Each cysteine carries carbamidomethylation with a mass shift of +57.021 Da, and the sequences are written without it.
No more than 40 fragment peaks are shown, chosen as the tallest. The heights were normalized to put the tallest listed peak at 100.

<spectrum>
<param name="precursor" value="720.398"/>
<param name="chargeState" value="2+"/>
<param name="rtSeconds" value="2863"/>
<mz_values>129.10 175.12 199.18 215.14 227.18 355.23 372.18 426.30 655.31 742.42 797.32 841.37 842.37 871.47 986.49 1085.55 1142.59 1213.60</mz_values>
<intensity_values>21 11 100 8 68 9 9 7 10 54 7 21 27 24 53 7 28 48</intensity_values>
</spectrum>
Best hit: LLAGVDEPQAGTIR (confidence 0.99)
Formula: C62H106N18O21
Intensity explained: 80%
Backbone bonds with an ion: 7 of 13
Precursor neutral mass: 1438.781 Da
Identified fragments: {"175.12": "y1", "199.18": "a2", "215.14": "int. TI", "227.18": "b2", "355.23": "b4", "742.42": "y7", "871.47": "y8", "986.49": "y9", "1085.55": "y10", "1142.59": "y11", "1213.60": "y12"}

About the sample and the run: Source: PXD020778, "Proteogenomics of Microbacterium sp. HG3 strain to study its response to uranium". The sample analysed here came from Microbacterium sp. The proteins underwent trypsin digestion. MS used: Q Exactive HF.